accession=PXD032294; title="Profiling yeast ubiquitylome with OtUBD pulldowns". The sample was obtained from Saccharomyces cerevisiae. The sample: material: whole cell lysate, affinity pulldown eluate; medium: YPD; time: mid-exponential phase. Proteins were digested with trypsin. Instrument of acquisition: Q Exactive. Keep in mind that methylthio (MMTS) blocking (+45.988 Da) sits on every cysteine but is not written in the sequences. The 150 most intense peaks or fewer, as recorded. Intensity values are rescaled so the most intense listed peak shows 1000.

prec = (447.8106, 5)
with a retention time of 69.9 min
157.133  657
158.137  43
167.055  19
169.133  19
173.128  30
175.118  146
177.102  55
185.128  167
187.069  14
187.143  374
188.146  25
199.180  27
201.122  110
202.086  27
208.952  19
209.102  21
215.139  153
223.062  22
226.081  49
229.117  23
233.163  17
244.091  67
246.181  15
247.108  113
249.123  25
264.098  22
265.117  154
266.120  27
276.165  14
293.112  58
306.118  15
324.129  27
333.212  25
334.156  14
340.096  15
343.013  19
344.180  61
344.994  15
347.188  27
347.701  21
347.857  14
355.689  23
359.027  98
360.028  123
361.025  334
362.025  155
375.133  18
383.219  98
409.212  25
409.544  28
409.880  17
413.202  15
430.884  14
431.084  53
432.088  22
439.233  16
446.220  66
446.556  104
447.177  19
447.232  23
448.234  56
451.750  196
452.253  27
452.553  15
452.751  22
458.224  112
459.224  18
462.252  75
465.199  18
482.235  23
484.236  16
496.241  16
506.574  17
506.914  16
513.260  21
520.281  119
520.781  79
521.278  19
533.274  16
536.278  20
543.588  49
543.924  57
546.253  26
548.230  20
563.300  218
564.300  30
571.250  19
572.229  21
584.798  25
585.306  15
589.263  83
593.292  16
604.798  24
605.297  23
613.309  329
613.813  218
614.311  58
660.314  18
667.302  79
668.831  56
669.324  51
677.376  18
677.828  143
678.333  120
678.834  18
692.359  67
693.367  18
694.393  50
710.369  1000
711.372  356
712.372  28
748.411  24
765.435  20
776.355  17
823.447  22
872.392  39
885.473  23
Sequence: TIENMEYEGEHHASYLRR
Match probability: 99%
Alternatives: none close
Molecular formula: C95H143N29O32S; Precursor error: -0.4 ppm; Intensity explained: 36%; Residues the ladder does not order: T1-I2, S14-R17
Interpreted peaks: 175.12 is y1; 694.39 is y5; 347.70 is y5²⁺; 765.44 is y6; 383.22 is y6²⁺; 451.75 is y7²⁺; 520.28 is y8²⁺; 347.19 is y8³⁺; 584.80 is y9²⁺; 613.31 is y10²⁺; 409.21 is y10³⁺; 677.83 is y11²⁺; 506.57 is y12³⁺; 215.14 is b2; 344.18 is b3; 458.22 is b4; 589.26 is b5; 677.38 is y5-NH3; 748.41 is y6-NH3; 885.47 is y7-NH3; 604.80 is y10-NH3²⁺; 668.83 is y11-H2O²⁺; 669.32 is y11-NH3²⁺; 571.25 is b5-H2O; 572.23 is b5-NH3; 187.14 is a2; 306.12 is internal GEH-H2O; 324.13 is internal GEH; 375.13 is internal ENM; 188.15 is a2 isotope; 409.54 is y10³⁺ isotope; 409.88 is y10³⁺ 2nd isotope; 452.25 is y7²⁺ isotope; 452.75 is y7²⁺ 2nd isotope; 459.22 is b4 isotope; 520.78 is y8²⁺ isotope; 521.28 is y8²⁺ 2nd isotope; 605.30 is y10-NH3²⁺ isotope; 613.81 is y10²⁺ isotope; 614.31 is y10²⁺ 2nd isotope; 678.33 is y11²⁺ isotope; 678.83 is y11²⁺ 2nd isotope